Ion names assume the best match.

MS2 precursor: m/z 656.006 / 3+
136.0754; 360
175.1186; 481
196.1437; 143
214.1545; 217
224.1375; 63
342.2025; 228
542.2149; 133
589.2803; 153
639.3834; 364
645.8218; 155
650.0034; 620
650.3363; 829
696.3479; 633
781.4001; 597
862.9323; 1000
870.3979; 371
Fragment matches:
mz,ion
175.1186,y1 +R
589.2803,y10++
645.8218,y11++ +I
696.3479,y12++ +T
781.4001,y14++ +GL
862.9323,y15++ +Y
224.1375,b2-H2O
214.1545,a2
650.0034,precursor-H2O+++
650.3363,precursor-NH3+++
136.0754,Imm-Y
ID: QLYGLTIASERPGHHMR
Confidence: 0.90
Modified residues: none | Backbone bonds with an ion: 6 of 16 | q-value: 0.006 | Protein match: aldehyde dehydrogenase (NAD(+)) (amaB, Q88CC3) | Organism: Pseudomonas putida | Measured neutral mass: 1964.996 Da | Stretches of unproven order: Q1-L2, G4-L5, A8-M16

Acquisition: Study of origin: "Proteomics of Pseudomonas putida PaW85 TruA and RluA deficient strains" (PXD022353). The sample comes from Pseudomonas putida KT2440. The sample: strain: PaW85 (KT2440 isogenic); material: whole cells; genotype: rluA deletion; medium: M9 glucose + casamino acids; time: mid-log phase. Proteins were subjected to digestion with trypsin. The mass spectrometer used for acquisition was LTQ Orbitrap XL.